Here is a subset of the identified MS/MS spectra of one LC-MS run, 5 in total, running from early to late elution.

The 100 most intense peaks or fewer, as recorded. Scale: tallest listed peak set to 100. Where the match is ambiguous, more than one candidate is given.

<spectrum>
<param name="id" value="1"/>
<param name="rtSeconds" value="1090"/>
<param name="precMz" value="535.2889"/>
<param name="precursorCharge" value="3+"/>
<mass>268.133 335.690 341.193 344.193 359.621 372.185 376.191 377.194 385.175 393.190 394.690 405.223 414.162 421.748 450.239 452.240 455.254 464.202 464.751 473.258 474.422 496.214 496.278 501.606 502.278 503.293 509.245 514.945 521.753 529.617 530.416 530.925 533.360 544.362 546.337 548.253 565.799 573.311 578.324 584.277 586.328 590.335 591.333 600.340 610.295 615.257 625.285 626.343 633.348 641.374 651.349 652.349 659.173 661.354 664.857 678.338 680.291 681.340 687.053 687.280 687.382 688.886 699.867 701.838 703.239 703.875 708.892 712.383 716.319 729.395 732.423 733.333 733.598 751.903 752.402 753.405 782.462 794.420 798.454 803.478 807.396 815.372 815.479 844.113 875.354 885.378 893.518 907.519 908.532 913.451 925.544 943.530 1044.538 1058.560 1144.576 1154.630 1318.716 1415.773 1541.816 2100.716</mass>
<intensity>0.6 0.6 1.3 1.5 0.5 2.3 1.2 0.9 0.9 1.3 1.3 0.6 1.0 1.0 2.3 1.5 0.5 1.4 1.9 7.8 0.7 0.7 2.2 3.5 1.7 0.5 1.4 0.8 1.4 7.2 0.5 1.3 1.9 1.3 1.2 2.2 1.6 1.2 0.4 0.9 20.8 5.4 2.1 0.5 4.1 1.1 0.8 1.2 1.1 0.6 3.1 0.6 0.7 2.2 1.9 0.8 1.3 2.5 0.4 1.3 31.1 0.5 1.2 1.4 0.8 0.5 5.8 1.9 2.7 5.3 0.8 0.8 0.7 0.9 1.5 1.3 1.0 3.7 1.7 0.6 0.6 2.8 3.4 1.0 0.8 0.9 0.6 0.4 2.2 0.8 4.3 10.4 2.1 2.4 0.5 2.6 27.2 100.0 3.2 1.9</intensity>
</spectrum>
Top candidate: TSPFLDQKPGTSGLR
Match probability: 99%
Identified fragments: 1415.77 [y(13)] | 687.38 [y(7)] | 1318.72 [y(12)] | 586.33 [y(11) 2+] | 943.53 [y(9)] | 529.62 [prec-NH3 3+] | 590.34 [y(6)] | 729.40 [internal PFLDQK] | 501.61 [y(14) 3+] | 815.48 [y(8)] | 651.35 [y(12)-NH3 2+] | 1154.63 [y(11)-NH3] | 1058.56 [y(10)] | 450.24 [b(8)-H2O 2+] | 591.33 [y(6) 13C] | 798.45 [y(8)-NH3] | 344.19 [y(7) 2+] | 752.40 [y(14) 2+ 13C] | 376.19 [internal FLD] | 699.87 [y(13)-NH3 2+] | 751.90 [y(14) 2+] | 268.13 [b(3)-H2O]

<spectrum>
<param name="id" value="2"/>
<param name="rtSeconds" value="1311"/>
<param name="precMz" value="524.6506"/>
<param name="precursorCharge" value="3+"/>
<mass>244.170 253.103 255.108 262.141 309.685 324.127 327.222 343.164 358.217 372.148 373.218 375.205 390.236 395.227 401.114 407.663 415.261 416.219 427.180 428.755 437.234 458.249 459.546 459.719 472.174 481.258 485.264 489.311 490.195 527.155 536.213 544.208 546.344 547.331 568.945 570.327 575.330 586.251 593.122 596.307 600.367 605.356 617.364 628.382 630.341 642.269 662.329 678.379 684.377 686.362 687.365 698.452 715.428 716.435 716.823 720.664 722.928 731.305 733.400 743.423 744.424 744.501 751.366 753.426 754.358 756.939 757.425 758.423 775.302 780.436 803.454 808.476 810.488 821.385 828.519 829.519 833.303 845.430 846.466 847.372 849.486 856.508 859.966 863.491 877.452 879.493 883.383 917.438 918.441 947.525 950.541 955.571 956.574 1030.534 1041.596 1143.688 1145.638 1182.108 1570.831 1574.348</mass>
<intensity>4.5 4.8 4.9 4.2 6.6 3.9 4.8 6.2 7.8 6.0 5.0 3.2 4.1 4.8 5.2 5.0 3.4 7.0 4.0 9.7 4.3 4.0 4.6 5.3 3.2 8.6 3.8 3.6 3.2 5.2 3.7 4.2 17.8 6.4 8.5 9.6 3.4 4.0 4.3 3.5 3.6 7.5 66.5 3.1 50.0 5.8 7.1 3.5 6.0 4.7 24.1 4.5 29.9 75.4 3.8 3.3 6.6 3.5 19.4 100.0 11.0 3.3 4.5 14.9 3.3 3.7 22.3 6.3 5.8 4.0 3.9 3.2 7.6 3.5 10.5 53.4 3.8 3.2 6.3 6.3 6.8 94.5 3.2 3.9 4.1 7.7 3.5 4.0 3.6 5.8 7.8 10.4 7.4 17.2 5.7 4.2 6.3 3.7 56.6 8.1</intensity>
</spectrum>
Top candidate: RPYGVGLLVAGVDKK
Match probability: 90%
Identified fragments: 743.42 [b(7)] | 856.51 [b(8)] | 716.44 [y(7)] | 617.36 [y(6)] | 829.52 [y(8)] | 630.34 [b(6)] | 715.43 [a(7)] | 744.42 [b(7) 13C] | 955.57 [b(9)] | 428.76 [b(8) 2+] | 956.57 [b(9) 13C] | 343.16 [internal AGVD] | 390.24 [y(3)] | 489.31 [y(4)] | 415.26 [y(8) 2+]

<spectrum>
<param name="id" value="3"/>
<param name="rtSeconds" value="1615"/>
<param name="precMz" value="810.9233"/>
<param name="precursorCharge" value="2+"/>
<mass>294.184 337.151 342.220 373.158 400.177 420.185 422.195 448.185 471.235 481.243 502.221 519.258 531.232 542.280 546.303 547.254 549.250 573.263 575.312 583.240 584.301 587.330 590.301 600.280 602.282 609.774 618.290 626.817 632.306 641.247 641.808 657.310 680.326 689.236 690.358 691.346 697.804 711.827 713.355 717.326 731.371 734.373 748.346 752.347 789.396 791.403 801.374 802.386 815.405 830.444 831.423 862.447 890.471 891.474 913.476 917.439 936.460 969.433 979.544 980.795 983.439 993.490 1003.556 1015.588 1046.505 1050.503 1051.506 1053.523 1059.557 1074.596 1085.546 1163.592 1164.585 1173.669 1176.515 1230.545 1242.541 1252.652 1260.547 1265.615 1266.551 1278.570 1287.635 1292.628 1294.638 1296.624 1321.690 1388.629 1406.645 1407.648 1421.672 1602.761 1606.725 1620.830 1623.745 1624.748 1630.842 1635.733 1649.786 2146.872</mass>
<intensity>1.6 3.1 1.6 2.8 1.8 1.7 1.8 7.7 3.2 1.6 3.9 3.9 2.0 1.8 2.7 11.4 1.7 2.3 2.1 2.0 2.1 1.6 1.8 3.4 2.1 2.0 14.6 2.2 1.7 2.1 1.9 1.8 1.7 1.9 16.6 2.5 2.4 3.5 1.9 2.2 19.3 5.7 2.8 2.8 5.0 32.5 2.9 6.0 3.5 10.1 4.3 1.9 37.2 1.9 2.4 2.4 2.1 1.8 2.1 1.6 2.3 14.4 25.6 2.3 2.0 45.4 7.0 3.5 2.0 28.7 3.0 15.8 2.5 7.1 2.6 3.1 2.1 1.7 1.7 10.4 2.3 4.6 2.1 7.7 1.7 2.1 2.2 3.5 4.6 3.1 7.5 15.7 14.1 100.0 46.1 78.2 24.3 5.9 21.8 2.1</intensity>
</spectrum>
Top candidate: FDGQVAIVTGSGSGIGR
Match probability: 90%
Identified fragments: 1620.83 [prec] | 890.47 [y(10)] | 791.40 [y(9)] | 1074.60 [y(12)] | 1003.56 [y(11)] | 731.37 [b(7)] | 690.36 [y(8)] | 618.29 [b(6)] | 547.25 [b(5)] | 830.44 [b(8)] | 448.19 [b(4)] | 1173.67 [y(13)] | 519.26 [a(5)] | 600.28 [b(6)-H2O] | 546.30 [y(6)] | 913.48 [b(9)-H2O] | 891.47 [y(10) 13C] | 587.33 [y(13) 2+]

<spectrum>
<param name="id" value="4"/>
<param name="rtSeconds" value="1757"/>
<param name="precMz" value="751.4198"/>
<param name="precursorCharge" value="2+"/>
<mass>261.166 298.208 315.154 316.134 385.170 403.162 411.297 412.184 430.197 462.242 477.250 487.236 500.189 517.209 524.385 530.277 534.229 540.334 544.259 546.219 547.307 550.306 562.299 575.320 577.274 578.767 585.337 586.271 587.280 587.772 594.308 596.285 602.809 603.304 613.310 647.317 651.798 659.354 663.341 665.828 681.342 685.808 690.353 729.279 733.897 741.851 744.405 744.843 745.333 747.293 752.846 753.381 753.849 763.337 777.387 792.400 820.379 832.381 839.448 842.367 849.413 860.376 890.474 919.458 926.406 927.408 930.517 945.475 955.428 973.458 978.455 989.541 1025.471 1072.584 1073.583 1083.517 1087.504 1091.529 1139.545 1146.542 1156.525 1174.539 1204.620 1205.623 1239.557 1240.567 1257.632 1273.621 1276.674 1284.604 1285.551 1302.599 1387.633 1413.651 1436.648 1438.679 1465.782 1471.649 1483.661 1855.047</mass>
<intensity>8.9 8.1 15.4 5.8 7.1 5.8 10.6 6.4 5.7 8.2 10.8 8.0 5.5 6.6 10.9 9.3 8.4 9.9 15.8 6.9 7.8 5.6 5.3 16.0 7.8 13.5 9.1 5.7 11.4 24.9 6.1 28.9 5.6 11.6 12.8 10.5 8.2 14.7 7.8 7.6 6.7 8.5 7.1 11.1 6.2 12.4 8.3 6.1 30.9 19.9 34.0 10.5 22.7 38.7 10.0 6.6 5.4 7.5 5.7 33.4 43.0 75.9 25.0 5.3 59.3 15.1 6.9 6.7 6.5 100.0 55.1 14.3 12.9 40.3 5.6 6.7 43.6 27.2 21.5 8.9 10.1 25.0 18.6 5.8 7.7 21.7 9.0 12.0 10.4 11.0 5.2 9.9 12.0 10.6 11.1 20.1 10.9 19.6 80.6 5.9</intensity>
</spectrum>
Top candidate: ALILLEGENATTTR
Match probability: 90%
Identified fragments: 978.46 [y(9)] | 849.41 [y(8)] | 1091.53 [y(10)] | 1204.62 [y(11)] | 659.35 [y(12) 2+] | 524.39 [b(5)] | 411.30 [b(4)] | 298.21 [b(3)] | 663.34 [y(6)] | 832.38 [y(8)-NH3] | 792.40 [y(7)] | 594.31 [y(11)-NH3 2+] | 1205.62 [y(11) 13C] | 602.81 [y(11) 2+]
Apparently also in the isolation window: IFTNVYGEDTWR, charge 2, m/z 750.86; its peaks: 575.32 [b(5)] | 577.27 [y(4)] | 763.34 [y(6)] | 926.41 [y(7)] | 1025.47 [y(8)] | 1240.57 [y(10)] | 1387.63 [y(11)]

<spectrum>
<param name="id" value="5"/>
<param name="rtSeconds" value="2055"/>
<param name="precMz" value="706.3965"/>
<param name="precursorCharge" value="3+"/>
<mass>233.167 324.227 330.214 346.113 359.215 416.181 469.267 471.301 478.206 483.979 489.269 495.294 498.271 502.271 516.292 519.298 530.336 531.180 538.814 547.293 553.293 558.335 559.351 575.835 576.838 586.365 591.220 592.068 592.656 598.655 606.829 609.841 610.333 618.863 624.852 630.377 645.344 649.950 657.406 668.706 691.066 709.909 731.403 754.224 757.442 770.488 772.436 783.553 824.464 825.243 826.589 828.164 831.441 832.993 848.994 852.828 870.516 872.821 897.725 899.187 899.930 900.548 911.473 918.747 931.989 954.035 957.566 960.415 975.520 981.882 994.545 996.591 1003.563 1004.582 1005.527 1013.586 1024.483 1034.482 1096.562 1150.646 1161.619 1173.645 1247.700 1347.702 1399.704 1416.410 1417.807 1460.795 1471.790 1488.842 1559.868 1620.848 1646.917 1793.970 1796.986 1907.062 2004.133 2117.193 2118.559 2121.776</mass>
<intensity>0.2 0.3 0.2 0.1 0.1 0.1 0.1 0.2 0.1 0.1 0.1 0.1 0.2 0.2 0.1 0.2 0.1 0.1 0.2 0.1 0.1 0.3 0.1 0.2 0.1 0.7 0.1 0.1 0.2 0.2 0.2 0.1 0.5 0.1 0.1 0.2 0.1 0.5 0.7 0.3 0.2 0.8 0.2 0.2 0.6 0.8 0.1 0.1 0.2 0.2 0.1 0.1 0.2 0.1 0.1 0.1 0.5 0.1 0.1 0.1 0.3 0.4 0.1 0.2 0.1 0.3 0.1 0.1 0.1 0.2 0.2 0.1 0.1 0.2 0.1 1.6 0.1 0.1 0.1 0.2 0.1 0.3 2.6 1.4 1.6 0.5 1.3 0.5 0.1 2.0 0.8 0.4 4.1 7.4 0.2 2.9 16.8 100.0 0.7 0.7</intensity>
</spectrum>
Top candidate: IPLFSAAGLPHNEIAAQIVR
Match probability: 90%
Identified fragments: 2004.13 [y(19)] | 1793.97 [y(17)] | 1646.92 [y(16)] | 1907.06 [y(18)] | 1247.70 [y(11)] | 1488.84 [y(14)] | 1013.59 [y(9)] | 1417.81 [y(13)] | 1559.87 [y(15)] | 770.49 [y(7)] | 657.41 [y(6)] | 757.44 [b(8)] | 1460.80 [b(14)] | 870.52 [b(9)] | 954.04 [y(18) 2+] | 324.23 [b(3)] | 558.34 [b(5)] | 471.30 [b(4)] | 1150.65 [y(10)] | 609.84 [b(12) 2+] | 530.34 [a(5)]

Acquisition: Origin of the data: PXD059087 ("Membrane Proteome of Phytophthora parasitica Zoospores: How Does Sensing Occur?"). This one is from Phytophthora nicotianae. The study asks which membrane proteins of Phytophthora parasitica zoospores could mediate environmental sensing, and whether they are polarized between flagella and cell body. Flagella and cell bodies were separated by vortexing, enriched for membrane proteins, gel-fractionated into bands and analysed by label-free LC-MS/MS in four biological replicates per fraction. Flagella and cell bodies separated, membrane proteins enriched (Mem-PER kit), SDS-PAGE gel bands trypsin-digested, C18 desalted; nanoElute C18 Aurora column, timsTOF Pro, positive DDA-PASEF, PEAKS label-free quantification. Peptides were produced with trypsin as the protease. Instrument of acquisition: timsTOF Pro.